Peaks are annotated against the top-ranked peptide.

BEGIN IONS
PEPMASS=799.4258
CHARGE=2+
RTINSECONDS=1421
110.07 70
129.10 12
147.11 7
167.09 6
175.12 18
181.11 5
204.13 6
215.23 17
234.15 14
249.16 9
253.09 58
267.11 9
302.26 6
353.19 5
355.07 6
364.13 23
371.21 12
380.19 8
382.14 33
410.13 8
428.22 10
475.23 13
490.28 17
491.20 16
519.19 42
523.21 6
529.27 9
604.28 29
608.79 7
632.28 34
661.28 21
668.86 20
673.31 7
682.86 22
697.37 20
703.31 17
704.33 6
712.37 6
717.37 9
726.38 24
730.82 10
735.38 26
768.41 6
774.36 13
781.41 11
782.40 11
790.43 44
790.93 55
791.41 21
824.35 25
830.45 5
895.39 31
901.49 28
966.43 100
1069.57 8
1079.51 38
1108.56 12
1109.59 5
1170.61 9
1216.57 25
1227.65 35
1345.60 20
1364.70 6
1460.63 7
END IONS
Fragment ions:
mz,ion
147.11,y1
234.15,y2
371.21,y3
428.22,y4
529.27,y5
697.37,y7
768.41,y8
1108.56,y12
490.28,b4
830.45,b8
901.49,b9
1069.57,b11
1170.61,b12
1227.65,b13
1364.70,b14
682.86,b14²⁺
726.38,b15²⁺
129.10,y1-H2O
353.19,y3-H2O
717.37,b15-H2O²⁺
249.16,a2
790.43,p-H2O²⁺
110.07,H immonium
790.93,p-H2O²⁺ isotope
Best candidate: YIGRPTAAAPATGHSK
P(correct): 99%
Mods: none | Elemental formula: C70H112N22O21 | Monoisotopic mass: 1596.8372 Da | Error: -0.1 ppm | Protein: Oxoglutarate dehydrogenase E1 subunit, C-terminal (OGDC, D7FKZ1) | Order not shown by the fragments: Y1-R4, P5-A8, P10-A11

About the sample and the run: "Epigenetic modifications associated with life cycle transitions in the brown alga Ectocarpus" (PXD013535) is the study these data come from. Origin (species): Ectocarpus siliculosus. Experimental condition: strain: Ec32; material: histones from isolated nuclei; extract: acid-extracted histones, SDS-PAGE gel band, protease digest. The enzyme used for digestion was trypsin. Mass spectrometer: Q Exactive HF-X. Fragmentation method: HCD.